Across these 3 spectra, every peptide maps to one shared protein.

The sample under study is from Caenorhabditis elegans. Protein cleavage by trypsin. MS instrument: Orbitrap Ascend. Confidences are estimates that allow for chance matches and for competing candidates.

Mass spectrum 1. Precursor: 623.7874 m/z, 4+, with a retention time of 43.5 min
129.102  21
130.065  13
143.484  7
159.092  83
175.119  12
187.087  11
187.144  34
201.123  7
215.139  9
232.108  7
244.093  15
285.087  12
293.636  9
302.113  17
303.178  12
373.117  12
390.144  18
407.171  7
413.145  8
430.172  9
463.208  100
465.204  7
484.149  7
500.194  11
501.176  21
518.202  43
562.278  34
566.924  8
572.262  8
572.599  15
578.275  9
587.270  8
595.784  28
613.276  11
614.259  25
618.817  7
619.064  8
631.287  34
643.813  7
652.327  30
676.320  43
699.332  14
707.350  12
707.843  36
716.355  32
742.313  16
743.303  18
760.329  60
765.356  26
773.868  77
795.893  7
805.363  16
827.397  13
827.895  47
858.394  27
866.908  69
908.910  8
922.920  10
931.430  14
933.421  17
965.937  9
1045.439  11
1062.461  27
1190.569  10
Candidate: QNM(ox)QLEWDQLKEQENVC(cam)QR
Reliability: near certain
Matched peaks:
129.102  21 (unknown)
130.065  13 (unknown)
143.484  7 (unknown)
159.092  83 (immonium W)
175.119  12 (y(1)+)
187.087  11 (unknown)
187.144  34 (unknown)
201.123  7 (unknown)
215.139  9 (unknown)
232.108  7 (y(3)++)
244.093  15 (int. DQ)
285.087  12 (unknown)
293.636  9 (unknown)
302.113  17 (int. WD)
303.178  12 (y(2)+)
373.117  12 (b(3)-NH3+)
390.144  18 (b(3)+)
407.171  7 (unknown)
413.145  8 (unknown)
430.172  9 (int. WDQ)
463.208  100 (y(3)+)
465.204  7 (unknown)
484.149  7 (unknown)
500.194  11 (b(4)-H2O+)
501.176  21 (b(4)-NH3+)
518.202  43 (b(4)+)
562.278  34 (y(4)+)
566.924  8 (unknown)
572.262  8 (unknown)
572.599  15 (unknown)
578.275  9 (y(13)+++)
587.270  8 (y(9)-NH3++)
595.784  28 (y(9)++)
613.276  11 (b(5)-H2O+)
614.259  25 (b(5)-NH3+)
618.817  7 (unknown)
619.064  8 (unknown)
631.287  34 (b(5)+)
643.813  7 (y(10)-NH3++)
652.327  30 (y(10)++)
676.320  43 (y(5)+)
699.332  14 (unknown)
707.350  12 (y(11)-H2O++)
707.843  36 (y(11)-NH3++)
716.355  32 (y(11)++)
742.313  16 (b(6)-H2O+)
743.303  18 (b(6)-NH3+)
760.329  60 (b(6)+)
765.356  26 (y(12)-NH3++)
773.868  77 (y(12)++)
795.893  7 (unknown)
805.363  16 (y(6)+)
827.397  13 (unknown)
827.895  47 (unknown)
858.394  27 (y(13)-NH3++)
866.908  69 (y(13)++)
908.910  8 (b(14)++)
922.920  10 (y(14)-NH3++)
931.430  14 (y(14)++)
933.421  17 (y(7)+)
965.937  9 (b(15)++)
1045.439  11 (y(8)-NH3+)
1062.461  27 (y(8)+)
1190.569  10 (y(9)+)

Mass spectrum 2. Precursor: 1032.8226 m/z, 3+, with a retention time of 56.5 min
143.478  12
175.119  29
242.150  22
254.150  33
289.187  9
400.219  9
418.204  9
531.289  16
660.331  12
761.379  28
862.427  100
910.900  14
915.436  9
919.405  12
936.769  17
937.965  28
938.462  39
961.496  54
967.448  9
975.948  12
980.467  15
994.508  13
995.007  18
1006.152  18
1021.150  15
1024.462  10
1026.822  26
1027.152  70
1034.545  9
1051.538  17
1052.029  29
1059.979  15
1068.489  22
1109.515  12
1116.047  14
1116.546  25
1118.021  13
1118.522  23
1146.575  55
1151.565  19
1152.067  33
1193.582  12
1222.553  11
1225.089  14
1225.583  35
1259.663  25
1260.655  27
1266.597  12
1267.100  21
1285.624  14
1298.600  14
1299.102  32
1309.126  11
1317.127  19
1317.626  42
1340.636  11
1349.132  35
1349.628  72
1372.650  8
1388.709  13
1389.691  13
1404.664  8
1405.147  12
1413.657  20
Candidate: GTLQTM(ox)M(ox)AENIRDNTELNAVTTELQDR
Reliability: near certain
Matched peaks:
143.478  12 (unknown)
175.119  29 (y(1)+)
242.150  22 (int. LQ)
254.150  33 (b(3)-H2O+)
289.187  9 (unknown)
400.219  9 (b(4)+)
418.204  9 (y(3)+)
531.289  16 (y(4)+)
660.331  12 (y(5)+)
761.379  28 (y(6)+)
862.427  100 (y(7)+)
910.900  14 (b(16)-NH3++)
915.436  9 (unknown)
919.405  12 (b(16)++)
936.769  17 (unknown)
937.965  28 (y(16)++)
938.462  39 (y(16)++ 13C)
961.496  54 (y(8)+)
967.448  9 (unknown)
975.948  12 (b(17)++)
980.467  15 (unknown)
994.508  13 (y(17)++)
995.007  18 (y(17)++ 13C)
1006.152  18 (unknown)
1021.150  15 (unknown)
1024.462  10 (b(18)-NH3++)
1026.822  26 (parent-H2O+++)
1027.152  70 (parent-NH3+++)
1034.545  9 (unknown)
1051.538  17 (unknown)
1052.029  29 (unknown)
1059.979  15 (b(19)-NH3++)
1068.489  22 (b(19)++)
1109.515  12 (b(20)-NH3++)
1116.047  14 (y(19)++)
1116.546  25 (y(19)++ 13C)
1118.021  13 (b(20)++)
1118.522  23 (b(20)++ 13C)
1146.575  55 (y(10)+)
1151.565  19 (y(20)++)
1152.067  33 (y(20)++ 13C)
1193.582  12 (unknown)
1222.553  11 (b(11)+)
1225.089  14 (y(21)++)
1225.583  35 (y(21)++ 13C)
1259.663  25 (y(11)+)
1260.655  27 (y(11)+ 13C)
1266.597  12 (y(22)-CH4SO++)
1267.100  21 (y(22)-CH4SO++ 13C)
1285.624  14 (unknown)
1298.600  14 (y(22)++)
1299.102  32 (y(22)++ 13C)
1309.126  11 (unknown)
1317.127  19 (y(23)-CH4SO++)
1317.626  42 (y(23)-CH4SO++ 13C)
1340.636  11 (unknown)
1349.132  35 (y(23)++)
1349.628  72 (y(23)++ 13C)
1372.650  8 (unknown)
1388.709  13 (y(12)+)
1389.691  13 (unknown)
1404.664  8 (unknown)
1405.147  12 (unknown)
1413.657  20 (unknown)

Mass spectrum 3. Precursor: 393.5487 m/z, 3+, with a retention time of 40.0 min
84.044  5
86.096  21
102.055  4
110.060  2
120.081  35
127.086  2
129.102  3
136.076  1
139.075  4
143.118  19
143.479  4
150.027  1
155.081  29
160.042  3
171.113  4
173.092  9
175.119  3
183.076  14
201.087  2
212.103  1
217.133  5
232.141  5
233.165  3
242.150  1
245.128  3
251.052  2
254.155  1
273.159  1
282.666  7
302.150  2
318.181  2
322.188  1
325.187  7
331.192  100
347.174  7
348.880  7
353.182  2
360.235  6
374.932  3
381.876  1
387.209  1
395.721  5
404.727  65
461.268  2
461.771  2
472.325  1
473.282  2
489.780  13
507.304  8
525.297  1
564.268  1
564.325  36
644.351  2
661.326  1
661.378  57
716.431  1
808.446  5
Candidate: EAGLFPGFKGR
Reliability: near certain
Matched peaks:
84.044  5 (immonium E-H2O)
86.096  21 (immonium L/I)
102.055  4 (a(1)+)
110.060  2 (unknown)
120.081  35 (immonium F)
127.086  2 (int. PG-CO)
129.102  3 (unknown)
136.076  1 (unknown)
139.075  4 (unknown)
143.118  19 (int. GL-CO)
143.479  4 (unknown)
150.027  1 (unknown)
155.081  29 (int. PG)
160.042  3 (unknown)
171.113  4 (int. GL)
173.092  9 (a(2)+)
175.119  3 (y(1)+)
183.076  14 (b(2)-H2O+)
201.087  2 (b(2)+)
212.103  1 (unknown)
217.133  5 (int. FP-CO)
232.141  5 (y(2)+)
233.165  3 (unknown)
242.150  1 (int. AGL)
245.128  3 (int. FP)
251.052  2 (unknown)
254.155  1 (y(4)++)
273.159  1 (unknown)
282.666  7 (y(5)++)
302.150  2 (int. FPG)
318.181  2 (int. GLF)
322.188  1 (unknown)
325.187  7 (unknown)
331.192  100 (y(6)++)
347.174  7 (unknown)
348.880  7 (unknown)
353.182  2 (b(4)-H2O+)
360.235  6 (y(3)+)
374.932  3 (unknown)
381.876  1 (unknown)
387.209  1 (unknown)
395.721  5 (unknown)
404.727  65 (y(7)++)
461.268  2 (y(8)++)
461.771  2 (y(8)++ 13C)
472.325  1 (unknown)
473.282  2 (unknown)
489.780  13 (y(9)++)
507.304  8 (y(4)+)
525.297  1 (y(10)++)
564.268  1 (unknown)
564.325  36 (y(5)+)
644.351  2 (y(6)-NH3+)
661.326  1 (unknown)
661.378  57 (y(6)+)
716.431  1 (unknown)
808.446  5 (y(7)+)

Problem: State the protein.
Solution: Chromosome condensation protein dpy-27 (dpy-27, P48996).

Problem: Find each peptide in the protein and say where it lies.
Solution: QNMQLEWDQLKEQENVCQR (449-467), GTLQTMMAENIRDNTELNAVTTELQDR (534-560), EAGLFPGFKGR (616-626).

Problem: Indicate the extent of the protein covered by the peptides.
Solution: 57/1469 residues (4%).